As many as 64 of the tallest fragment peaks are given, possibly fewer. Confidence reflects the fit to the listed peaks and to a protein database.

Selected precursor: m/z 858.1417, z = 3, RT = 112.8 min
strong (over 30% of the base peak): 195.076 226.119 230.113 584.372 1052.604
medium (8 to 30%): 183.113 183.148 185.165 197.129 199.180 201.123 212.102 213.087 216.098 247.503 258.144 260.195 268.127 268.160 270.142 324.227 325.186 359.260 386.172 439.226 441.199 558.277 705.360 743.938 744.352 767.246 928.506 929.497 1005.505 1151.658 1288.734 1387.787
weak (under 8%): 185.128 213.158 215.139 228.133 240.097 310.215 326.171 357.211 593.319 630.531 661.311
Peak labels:
b2	230.113
y10	1052.604
y5	584.372
PQ internal	226.119
b2-NH3	213.087
TV-H2O internal	183.113
y12	1288.734
y2	260.195
b3-H2O	325.186
b2-H2O	212.102
y11	1151.658
y13	1387.787
VL-CO internal	185.165
TV internal	201.123
y14^2	743.938
NPQV internal	439.226
b4-NH3	441.199
b17-NH3^2	929.497
y3	359.260
IN internal	228.133
VL internal	213.158
b3-NH3	326.171
Candidate: TQLDETVLWVVHVSGPINPQVLK (90%)
Modifications: none
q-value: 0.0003
Order taken from the database: T1-Q2, L3-W9, S14-N18, P19-Q20, L22-K23

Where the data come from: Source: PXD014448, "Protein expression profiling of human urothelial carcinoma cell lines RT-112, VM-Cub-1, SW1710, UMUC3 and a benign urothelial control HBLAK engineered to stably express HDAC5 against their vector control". The sample was sourced from Homo sapiens. Sample conditions: strain: HBLAK; material: cultured cells; genotype: empty vector control; health: benign urothelial; medium: CnT-Prime epithelial culture medium. Proteins were digested with trypsin. Precursors were fragmented using HCD; instrument: Q Exactive.